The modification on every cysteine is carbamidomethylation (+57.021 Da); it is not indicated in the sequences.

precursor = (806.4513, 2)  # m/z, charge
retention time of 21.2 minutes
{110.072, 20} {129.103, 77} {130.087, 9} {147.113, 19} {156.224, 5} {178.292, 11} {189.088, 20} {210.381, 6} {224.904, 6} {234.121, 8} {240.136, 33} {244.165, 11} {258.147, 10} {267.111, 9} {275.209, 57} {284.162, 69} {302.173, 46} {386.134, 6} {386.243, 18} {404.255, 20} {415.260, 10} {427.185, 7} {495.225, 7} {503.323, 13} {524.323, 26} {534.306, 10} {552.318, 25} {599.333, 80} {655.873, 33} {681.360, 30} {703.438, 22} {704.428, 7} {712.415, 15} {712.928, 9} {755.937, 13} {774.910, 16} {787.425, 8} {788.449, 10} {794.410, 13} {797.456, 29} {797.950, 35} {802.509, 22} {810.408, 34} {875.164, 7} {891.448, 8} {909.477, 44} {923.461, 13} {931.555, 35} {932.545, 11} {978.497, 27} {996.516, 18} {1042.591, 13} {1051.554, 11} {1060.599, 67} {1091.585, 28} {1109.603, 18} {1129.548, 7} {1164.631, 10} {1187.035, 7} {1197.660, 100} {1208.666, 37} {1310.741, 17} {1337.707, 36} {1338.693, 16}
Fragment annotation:
147.11  y1
275.21  y2
404.26  y3
503.32  y4
703.44  y6
802.51  y7
931.56  y8
1060.60  y9
1197.66  y10
599.33  y10 2+
1310.74  y11
655.87  y11 2+
712.42  y12 2+
755.94  y13 2+
189.09  b2
302.17  b3
415.26  b4
552.32  b5
681.36  b6
810.41  b7
909.48  b8
996.52  b9
1109.60  b10
1208.67  b11
1337.71  b12
129.10  y1-H2O
130.09  y1-NH3
386.24  y3-H2O
1042.59  y9-H2O
284.16  b3-H2O
534.31  b5-H2O
978.50  b9-H2O
1091.59  b10-H2O
524.32  a5
797.46  parent-H2O 2+
797.95  parent-NH3 2+
240.14  EK-H2O internal
258.15  EK internal
267.11  HE internal
495.23  HEEV internal
110.07  H immonium
Leading candidate: TSLLHEEVSLVEKK
Conf.: confident
Alternatives: n/a
Mods: none | Formula: C71H122N18O24 | Explained intensity: 85% | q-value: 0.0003 | Source protein: TATA box-binding protein-associated factor RNA polymerase I subunit B (TAF1B, Q53T94) | Location: 554-567 | Taxon: Homo sapiens | Residues whose order the peaks leave open: none

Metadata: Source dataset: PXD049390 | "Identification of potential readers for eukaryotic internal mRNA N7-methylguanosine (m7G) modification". Sampled organism(s): Homo sapiens. The sample: strain: HepG2; material: cell lysate; extract: biotinylated RNA probe streptavidin pull-down; fraction: gel band 04. The protein sample was treated with trypsin for digestion. Spectrometer: Orbitrap Fusion Lumos.